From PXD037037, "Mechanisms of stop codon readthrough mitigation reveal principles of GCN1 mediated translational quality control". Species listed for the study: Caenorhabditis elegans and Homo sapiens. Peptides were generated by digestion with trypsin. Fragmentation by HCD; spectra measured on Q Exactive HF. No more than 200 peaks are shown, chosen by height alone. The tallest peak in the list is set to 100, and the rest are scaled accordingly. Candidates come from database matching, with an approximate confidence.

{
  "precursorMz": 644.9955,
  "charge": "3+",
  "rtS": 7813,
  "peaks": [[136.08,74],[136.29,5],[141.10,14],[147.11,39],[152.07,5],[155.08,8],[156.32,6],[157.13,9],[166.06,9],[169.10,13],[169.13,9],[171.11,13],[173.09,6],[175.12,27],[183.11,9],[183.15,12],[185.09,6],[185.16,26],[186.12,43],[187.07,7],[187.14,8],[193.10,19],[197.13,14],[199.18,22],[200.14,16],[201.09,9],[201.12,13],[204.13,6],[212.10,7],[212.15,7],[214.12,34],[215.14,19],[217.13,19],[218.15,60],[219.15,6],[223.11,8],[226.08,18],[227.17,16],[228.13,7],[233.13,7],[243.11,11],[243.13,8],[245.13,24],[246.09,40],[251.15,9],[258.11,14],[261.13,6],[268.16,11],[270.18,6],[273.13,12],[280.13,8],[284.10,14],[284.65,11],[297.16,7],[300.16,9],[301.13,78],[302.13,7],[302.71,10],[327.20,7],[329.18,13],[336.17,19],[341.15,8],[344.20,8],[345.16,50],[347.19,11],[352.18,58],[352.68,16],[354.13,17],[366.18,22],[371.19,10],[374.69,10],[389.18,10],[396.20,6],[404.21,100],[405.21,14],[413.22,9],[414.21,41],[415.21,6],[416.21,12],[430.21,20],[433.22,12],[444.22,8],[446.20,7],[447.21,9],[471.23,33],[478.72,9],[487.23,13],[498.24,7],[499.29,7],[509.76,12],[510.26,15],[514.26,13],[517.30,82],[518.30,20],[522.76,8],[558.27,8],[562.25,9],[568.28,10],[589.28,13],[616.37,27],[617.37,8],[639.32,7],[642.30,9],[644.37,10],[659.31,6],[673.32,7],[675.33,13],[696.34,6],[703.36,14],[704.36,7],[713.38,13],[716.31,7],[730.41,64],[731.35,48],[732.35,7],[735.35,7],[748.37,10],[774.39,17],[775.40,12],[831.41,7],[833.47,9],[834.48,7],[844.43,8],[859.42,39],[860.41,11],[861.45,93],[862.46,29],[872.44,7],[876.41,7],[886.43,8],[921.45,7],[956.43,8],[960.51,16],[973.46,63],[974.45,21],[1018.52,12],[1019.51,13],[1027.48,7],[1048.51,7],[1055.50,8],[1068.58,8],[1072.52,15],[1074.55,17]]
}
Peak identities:
147.11  y1 +K
218.15  y2 +A
347.19  y3 +E
404.21  y4 +G
517.30  y5 +I
616.37  y6 +V
730.41  y7 +N
861.45  y8 +M
960.51  y9 +V
1074.55  y10 +N
301.13  b2 +YH
414.21  b3 +L
471.23  b4 +G
568.28  b5 +P
284.65  b5++
731.35  b6 +Y
366.18  b6++
859.42  b7 +Q
430.21  b7++
973.46  b8 +N
487.23  b8++
1072.52  b9 +V
659.31  b11++ +MN
200.14  y2-H2O
201.12  y2-NH3
329.18  y3-H2O
499.29  y5-H2O
713.38  y7-NH3
844.43  y8-NH3
396.20  b3-H2O
956.43  b8-NH3
478.72  b8-NH3++
1055.50  b9-NH3
273.13  a2
703.36  a6
831.41  a7
639.32  precursor-NH3+++
155.08  internal GP
171.11  internal LG
173.09  internal EA-CO
186.12  internal NV-CO
187.07  internal GE
201.09  internal EA
214.12  internal NV
243.11  internal QN
246.09  internal MN
251.15  internal HL
258.11  internal GEA
268.16  internal LGP
270.18  internal VIG
300.16  internal IGE
327.20  internal NVI
345.16  internal NVM
389.18  internal PYQ
136.08  immonium Y
302.13  b2 isotope
405.21  y4 isotope
518.30  y5 isotope
617.37  y6 isotope
704.36  a6 isotope
732.35  b6 isotope
862.46  y8 isotope
Match: YHLGPYQNVMNVIGEAK
Chance of being right: 99%
Mods: none | Chemical formula: C87H133N23O25S | Calculated monoisotopic mass: 1931.9564 Da | Precursor error: +4.3 ppm | Species: Caenorhabditis elegans